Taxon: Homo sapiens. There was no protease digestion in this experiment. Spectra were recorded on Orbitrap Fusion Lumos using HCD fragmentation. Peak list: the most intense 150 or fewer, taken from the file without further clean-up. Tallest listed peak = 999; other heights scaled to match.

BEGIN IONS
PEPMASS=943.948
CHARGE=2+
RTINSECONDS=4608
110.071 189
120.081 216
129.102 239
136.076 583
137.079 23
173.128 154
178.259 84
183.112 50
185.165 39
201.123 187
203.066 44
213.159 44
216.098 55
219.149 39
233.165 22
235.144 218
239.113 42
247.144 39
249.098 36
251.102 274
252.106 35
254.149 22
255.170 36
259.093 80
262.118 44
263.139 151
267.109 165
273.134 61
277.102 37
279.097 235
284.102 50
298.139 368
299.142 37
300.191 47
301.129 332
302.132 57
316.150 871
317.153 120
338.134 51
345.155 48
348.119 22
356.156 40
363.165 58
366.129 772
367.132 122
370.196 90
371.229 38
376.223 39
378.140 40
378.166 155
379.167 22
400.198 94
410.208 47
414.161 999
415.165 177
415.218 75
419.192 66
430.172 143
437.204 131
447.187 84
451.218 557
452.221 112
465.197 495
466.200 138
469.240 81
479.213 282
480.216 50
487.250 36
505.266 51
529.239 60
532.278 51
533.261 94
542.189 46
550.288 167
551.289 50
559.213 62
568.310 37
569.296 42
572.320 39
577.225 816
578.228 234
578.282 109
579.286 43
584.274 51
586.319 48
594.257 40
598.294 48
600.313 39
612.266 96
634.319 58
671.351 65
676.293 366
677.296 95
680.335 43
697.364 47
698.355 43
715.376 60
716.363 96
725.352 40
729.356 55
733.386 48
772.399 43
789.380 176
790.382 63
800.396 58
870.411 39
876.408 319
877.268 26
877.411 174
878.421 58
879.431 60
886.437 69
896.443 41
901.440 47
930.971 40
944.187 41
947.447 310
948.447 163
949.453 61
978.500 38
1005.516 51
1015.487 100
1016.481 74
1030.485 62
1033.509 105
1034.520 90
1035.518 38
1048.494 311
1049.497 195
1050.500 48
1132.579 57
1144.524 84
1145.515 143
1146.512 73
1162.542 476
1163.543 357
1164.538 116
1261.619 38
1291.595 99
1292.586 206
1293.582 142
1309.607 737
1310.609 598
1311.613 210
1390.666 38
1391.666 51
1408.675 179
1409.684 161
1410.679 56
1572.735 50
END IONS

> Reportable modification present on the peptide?
No, none.

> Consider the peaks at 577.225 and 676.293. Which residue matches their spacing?
The peaks are 99.068 apart, matching valine (V) with residue mass 99.068.

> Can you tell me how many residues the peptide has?
The peptide has 16 residues.

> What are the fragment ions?
110.071 is immonium H, 120.081 is immonium F, 136.076 is immonium Y, 137.079 is immonium Y isotope, 173.128 is a2, 183.112 is b2-H2O, 185.165 is int(LV-CO), 201.123 is b2, 203.066 is int(SD), 213.159 is int(LV), 216.098 is int(NT), 219.149 is int(VF-CO), 235.144 is int(YV-CO), 239.113 is int(HE-CO), 247.144 is int(VF), 249.098 is int(HE-H2O), 251.102 is int(DY-CO), 252.106 is int(DY-CO) isotope, 259.093 is y2-H2O, 262.118 is int(FN), 263.139 is int(YV), 267.109 is int(HE), 273.134 is int(YH-CO), 277.102 is y2, 279.097 is int(DY), 298.139 is b3-H2O, 299.142 is b3-H2O isotope, 300.191 is int(SLV), 301.129 is int(YH), 302.132 is int(YH) isotope, 316.150 is b3, 317.153 is b3 isotope, 345.155 is int(FNT-H2O), 348.119 is int(SDY-H2O), 363.165 is int(FNT), 366.129 is int(SDY), 367.132 is int(SDY) isotope, 371.229 is int(ASLV), 376.223 is int(LVY), 378.166 is int(DYV), 379.167 is int(DYV) isotope, 400.198 is int(VYH), 410.208 is int(YVF), 414.161 is y3, 415.165 is y3 isotope, 430.172 is int(YHE), 451.218 is a4, 452.221 is a4 isotope, 465.197 is int(SDYV), 466.200 is int(SDYV) isotope, 479.213 is b4, 480.216 is b4 isotope, 529.239 is int(VYHE), 550.288 is a5, 551.289 is a5 isotope, 559.213 is y4-H2O, 577.225 is y4, 578.228 is y4 isotope, 578.282 is b5, 579.286 is b5 isotope, 676.293 is y5, 677.296 is y5 isotope, 725.352 is b6, 789.380 is y6, 790.382 is y6 isotope, 870.411 is b15²⁺, 876.408 is y7, 877.411 is y7 isotope, 878.421 is y7 2nd isotope, 879.431 is y7 3rd isotope, 947.447 is y8, 948.447 is y8 isotope, 949.453 is y8 2nd isotope, 1030.485 is y9-H2O, 1048.494 is y9, 1049.497 is y9 isotope, 1050.500 is y9 2nd isotope, 1144.524 is y10-H2O, 1145.515 is y10-NH3, 1146.512 is y10-NH3 isotope, 1162.542 is y10, 1163.543 is y10 isotope, 1164.538 is y10 2nd isotope, 1291.595 is y11-H2O, 1292.586 is y11-NH3, 1293.582 is y11-NH3 isotope, 1309.607 is y11, 1310.609 is y11 isotope, 1311.613 is y11 2nd isotope, 1390.666 is y12-H2O, 1391.666 is y12-H2O isotope, 1408.675 is y12, 1409.684 is y12 isotope, 1410.679 is y12 2nd isotope

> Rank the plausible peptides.
ISDYVFNTASLVYHEE 99%

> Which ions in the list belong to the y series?
y2, y3, y4, y5, y6, y7, y8, y9, y10, y11 and y12.